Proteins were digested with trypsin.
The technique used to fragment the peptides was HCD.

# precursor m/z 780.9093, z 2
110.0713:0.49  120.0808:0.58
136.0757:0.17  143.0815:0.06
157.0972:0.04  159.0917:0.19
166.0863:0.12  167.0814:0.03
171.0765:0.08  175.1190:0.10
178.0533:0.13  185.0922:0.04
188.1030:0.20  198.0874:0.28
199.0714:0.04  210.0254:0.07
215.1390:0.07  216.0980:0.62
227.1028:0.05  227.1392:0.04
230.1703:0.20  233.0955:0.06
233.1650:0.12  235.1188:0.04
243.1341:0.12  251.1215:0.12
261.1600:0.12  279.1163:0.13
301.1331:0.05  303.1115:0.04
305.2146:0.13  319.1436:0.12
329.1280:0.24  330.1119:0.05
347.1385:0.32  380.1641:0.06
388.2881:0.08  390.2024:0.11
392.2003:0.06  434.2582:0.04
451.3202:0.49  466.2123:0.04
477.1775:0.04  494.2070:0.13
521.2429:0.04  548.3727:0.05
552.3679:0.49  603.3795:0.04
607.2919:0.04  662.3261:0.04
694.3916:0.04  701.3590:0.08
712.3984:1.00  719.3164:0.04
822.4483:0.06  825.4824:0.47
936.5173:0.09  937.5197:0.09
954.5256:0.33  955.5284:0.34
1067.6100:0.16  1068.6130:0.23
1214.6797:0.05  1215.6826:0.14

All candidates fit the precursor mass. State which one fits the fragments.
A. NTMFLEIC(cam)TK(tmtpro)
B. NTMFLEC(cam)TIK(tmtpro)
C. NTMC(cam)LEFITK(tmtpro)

(A)
b and y ions that find a matching peak: 11 for A, 9 for B and 5 for C.

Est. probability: 0.99
Labelled peaks:
| m/z | ion |
|---|---|
| 120.08 | F immonium |
| 188.10 | a2 |
| 198.09 | b2-18 |
| 199.07 | b2-17 |
| 215.14 | int(LE-28) |
| 216.10 | b2 |
| 233.10 | int(TM) |
| 233.17 | int(FL-28) |
| 243.13 | int(LE) |
| 251.12 | int(MF-28) |
| 261.16 | int(FL) |
| 279.12 | int(MF) |
| 305.21 | cleaved tag |
| 319.14 | a3 |
| 329.13 | b3-18 |
| 330.11 | b3-17 |
| 347.14 | b3 |
| 380.16 | int(TMF) |
| 390.20 | int(FLE) |
| 392.20 | int(MFL) |
| 451.32 | y1 |
| 466.21 | a4 |
| 477.18 | b4-17 |
| 494.21 | b4 |
| 521.24 | int(MFLE) |
| 552.37 | y2 |
| 607.29 | b5 |
| 694.39 | y3-18 |
| 712.40 | y3 |
| 825.48 | y4 |
| 936.52 | y5-18 |
| 937.52 | y5-18 13C |
| 954.53 | y5 |
| 955.53 | y5 13C |
| 1067.61 | y6 |
| 1214.68 | y7 |